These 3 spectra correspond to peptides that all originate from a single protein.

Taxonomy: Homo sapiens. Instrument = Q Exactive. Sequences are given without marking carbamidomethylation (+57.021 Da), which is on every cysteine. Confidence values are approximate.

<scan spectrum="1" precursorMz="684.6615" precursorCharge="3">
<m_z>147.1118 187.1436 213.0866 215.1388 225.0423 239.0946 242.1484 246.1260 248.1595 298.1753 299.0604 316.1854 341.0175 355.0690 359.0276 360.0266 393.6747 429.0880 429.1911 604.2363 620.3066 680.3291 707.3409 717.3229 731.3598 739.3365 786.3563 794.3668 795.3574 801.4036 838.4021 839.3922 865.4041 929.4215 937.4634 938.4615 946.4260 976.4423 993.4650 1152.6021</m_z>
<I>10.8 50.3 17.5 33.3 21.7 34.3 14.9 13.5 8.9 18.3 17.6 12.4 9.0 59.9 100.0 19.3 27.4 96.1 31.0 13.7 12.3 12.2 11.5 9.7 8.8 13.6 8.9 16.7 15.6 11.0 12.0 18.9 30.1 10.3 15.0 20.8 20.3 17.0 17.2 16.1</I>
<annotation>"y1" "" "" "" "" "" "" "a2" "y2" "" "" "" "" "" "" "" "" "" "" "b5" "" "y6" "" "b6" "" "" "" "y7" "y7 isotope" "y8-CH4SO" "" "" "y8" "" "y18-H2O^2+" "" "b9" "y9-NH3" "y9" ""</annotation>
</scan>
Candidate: CLSENISAAIQANGEM[+15.9949]VTK
Est. probability: 0.99
Lower-ranked matches: none

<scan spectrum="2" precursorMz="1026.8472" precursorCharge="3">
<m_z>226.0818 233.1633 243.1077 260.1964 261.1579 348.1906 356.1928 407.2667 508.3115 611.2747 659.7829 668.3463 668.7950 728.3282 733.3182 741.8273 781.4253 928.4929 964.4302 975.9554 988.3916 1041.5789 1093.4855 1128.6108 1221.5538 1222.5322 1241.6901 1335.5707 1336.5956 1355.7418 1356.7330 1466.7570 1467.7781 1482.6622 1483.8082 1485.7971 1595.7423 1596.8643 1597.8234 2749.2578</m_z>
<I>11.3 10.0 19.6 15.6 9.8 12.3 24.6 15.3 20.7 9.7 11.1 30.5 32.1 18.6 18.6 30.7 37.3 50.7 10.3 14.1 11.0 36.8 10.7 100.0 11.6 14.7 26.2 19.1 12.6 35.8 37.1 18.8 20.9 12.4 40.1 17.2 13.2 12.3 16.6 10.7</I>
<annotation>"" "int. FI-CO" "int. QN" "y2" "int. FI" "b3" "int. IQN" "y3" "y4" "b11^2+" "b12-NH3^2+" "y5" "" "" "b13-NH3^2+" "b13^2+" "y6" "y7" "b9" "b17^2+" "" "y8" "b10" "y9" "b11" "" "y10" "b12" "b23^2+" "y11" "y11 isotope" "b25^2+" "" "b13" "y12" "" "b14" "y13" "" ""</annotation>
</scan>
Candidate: LAYSNGKDDEQNFIQNLSLFLCTFLK
Est. probability: 0.99
Lower-ranked matches: none

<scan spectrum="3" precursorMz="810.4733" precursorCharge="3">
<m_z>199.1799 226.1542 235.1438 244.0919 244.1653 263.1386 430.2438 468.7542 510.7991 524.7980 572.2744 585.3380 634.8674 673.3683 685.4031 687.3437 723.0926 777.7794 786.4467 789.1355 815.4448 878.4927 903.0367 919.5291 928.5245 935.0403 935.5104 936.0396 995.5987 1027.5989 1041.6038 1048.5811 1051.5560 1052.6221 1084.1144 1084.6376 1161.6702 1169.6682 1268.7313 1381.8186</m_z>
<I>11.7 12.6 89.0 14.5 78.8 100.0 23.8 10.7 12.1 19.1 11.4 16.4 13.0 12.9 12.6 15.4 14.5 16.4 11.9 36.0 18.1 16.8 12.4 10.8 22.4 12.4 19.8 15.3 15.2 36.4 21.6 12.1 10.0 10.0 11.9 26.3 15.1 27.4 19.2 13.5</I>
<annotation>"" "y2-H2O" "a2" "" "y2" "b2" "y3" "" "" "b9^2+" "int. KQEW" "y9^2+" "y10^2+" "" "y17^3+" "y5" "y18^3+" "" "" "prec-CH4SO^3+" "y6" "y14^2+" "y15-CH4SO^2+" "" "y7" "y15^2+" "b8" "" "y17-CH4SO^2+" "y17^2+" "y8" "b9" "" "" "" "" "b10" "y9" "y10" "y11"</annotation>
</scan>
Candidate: VYIGKLNM[+15.9949]ILVQILKQEWPK
Est. probability: 0.99
Lower-ranked matches: none

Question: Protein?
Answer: Exportin-1 (XPO1, O14980).

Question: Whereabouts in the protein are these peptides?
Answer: VYIGKLNMILVQILKQEWPK (125-144), LAYSNGKDDEQNFIQNLSLFLCTFLK (306-331), CLSENISAAIQANGEMVTK (723-741).

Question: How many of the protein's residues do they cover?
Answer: 6% of the sequence (65 out of 1071 residues).